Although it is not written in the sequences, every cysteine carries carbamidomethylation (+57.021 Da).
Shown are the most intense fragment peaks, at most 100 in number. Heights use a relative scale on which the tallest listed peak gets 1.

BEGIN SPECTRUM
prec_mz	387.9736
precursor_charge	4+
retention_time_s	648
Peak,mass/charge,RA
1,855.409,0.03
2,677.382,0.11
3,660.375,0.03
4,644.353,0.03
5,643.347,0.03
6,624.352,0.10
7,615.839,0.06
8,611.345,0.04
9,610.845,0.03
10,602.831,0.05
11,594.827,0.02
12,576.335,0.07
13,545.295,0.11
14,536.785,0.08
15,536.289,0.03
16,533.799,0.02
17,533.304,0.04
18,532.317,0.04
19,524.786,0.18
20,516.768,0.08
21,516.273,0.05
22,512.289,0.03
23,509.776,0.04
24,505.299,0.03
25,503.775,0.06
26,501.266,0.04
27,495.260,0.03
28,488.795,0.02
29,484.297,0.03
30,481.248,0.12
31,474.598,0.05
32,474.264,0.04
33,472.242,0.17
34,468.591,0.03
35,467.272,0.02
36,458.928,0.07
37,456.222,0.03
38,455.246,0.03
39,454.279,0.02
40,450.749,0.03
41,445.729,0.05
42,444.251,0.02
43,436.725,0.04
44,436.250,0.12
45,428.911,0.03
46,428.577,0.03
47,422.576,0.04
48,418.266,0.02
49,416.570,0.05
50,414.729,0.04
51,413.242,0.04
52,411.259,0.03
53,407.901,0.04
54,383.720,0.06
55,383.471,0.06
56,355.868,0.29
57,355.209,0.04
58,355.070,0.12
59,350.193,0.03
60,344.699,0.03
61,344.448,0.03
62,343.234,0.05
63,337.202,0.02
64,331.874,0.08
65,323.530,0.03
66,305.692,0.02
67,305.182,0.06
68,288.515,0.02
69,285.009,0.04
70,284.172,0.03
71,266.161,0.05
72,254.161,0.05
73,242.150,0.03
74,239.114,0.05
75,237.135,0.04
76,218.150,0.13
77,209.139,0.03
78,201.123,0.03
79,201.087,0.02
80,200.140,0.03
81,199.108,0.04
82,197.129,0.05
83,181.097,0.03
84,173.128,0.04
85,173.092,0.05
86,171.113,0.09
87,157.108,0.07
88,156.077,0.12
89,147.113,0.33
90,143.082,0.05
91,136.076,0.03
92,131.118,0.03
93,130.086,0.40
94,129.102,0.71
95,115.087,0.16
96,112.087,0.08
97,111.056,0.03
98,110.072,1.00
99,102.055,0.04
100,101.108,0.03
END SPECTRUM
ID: RPTVRPRSDVTHK - 99%
Mods: none; Theoretical neutral mass: 1547.8645 Da; Precursor mass error: +0.5 ppm; Bonds covered: 8 of 12; Protein: NADH dehydrogenase [ubiquinone] iron-sulfur protein 3, mitochondrial (Ndufs3, Q9DCT2); Residues: 43-55; Residues whose order the peaks leave open: R1-P2, P6-R7, S8-D9, V10-T11
Peaks accounted for:
| m/z | ion |
|---|---|
| 110.072 | imm(H) |
| 129.102 | y1-H2O |
| 130.086 | y1-NH3 |
| 147.113 | y1 |
| 355.868 | b9(3+) |
| 524.786 | b9-NH3(2+) |
| 624.352 | b11-H2O(2+) |
| 112.087 | imm(R-NH3) |
| 383.720 | precursor-NH3(4+) |
| 383.471 | precursor-H2O(4+) |
| 254.161 | b2 |
| 266.161 | y2-H2O |
| 355.209 | b3 |
| 533.304 | b9(2+) |
| 237.135 | b2-NH3 |
| 422.576 | b11(3+) |
| 284.172 | y2 |
| 456.222 | internal PRSD |
| 101.108 | imm(K) |
| 305.692 | b5(2+) |
| 337.202 | b3-H2O |
| 467.272 | b8-NH3(2+) |
| 454.279 | b4 |
| 288.515 | b7(3+) |

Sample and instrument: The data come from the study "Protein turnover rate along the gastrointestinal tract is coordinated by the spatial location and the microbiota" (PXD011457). Source species: Mus musculus. Epithelial cells were lysed in boiling SDS buffer, digested with LysC by FASP and fractionated by SAX into pH fractions. Mucus samples were prepared by FASP with guanidinium chloride. Analysis was by nanoLC-MS/MS on a Q Exactive. Recorded for this sample: fraction: SAX fraction pH 11. The technique used to fragment the peptides was HCD.